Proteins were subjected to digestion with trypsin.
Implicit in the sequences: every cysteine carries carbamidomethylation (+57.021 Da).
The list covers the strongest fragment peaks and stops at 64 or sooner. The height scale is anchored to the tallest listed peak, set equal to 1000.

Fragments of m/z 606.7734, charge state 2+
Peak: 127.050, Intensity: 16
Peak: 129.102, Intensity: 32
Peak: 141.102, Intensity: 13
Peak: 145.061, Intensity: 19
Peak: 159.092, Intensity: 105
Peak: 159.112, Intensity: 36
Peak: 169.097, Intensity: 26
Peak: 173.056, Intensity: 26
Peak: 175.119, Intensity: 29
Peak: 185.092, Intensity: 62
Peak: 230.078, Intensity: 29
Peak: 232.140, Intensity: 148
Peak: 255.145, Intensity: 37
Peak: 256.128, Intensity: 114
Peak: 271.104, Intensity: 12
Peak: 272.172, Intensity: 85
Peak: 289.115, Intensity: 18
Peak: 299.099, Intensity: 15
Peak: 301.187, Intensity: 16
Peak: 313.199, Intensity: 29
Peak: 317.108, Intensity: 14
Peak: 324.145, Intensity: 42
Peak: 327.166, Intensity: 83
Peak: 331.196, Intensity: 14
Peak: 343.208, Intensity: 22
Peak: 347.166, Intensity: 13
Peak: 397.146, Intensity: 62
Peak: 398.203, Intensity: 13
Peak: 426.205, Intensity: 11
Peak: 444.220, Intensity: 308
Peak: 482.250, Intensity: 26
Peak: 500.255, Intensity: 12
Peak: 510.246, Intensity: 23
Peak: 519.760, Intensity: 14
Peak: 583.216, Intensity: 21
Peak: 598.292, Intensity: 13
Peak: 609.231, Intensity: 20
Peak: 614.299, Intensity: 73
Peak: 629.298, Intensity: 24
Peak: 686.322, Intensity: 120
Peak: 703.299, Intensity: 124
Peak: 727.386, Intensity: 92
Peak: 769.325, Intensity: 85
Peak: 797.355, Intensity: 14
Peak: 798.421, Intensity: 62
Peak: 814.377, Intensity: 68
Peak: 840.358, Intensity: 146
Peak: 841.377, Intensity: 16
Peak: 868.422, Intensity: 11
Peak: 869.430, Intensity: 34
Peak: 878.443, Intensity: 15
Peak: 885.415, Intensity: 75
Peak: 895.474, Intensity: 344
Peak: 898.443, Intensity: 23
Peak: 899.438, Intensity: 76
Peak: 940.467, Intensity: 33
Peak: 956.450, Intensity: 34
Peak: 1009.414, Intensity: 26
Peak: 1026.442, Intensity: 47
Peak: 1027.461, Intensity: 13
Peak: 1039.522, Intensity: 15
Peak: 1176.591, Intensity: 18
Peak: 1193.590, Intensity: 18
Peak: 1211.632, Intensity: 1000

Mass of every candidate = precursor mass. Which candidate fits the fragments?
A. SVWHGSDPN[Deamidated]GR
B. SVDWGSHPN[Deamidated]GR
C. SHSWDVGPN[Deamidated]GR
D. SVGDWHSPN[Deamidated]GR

Option A, SVWHGSDPN[Deamidated]GR. Per candidate, the matched b and y ions number 9 for A, 6 for B, 5 for C and 6 for D.

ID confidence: 0.99
What each peak is: y(4) at 444.220 | y(2) at 232.140 | y(8) at 840.358 | y(7) at 703.299 | Imm-W at 159.092 | b(7) at 769.325 | internal HGSD at 397.146 | y(9) at 1026.442 | a(2) at 159.112 | y(1) at 175.119 | y(9)-NH3 at 1009.414 | b(2)-H2O at 169.097 | a(4) at 482.250 | b(4) at 510.246 | y(3) at 347.166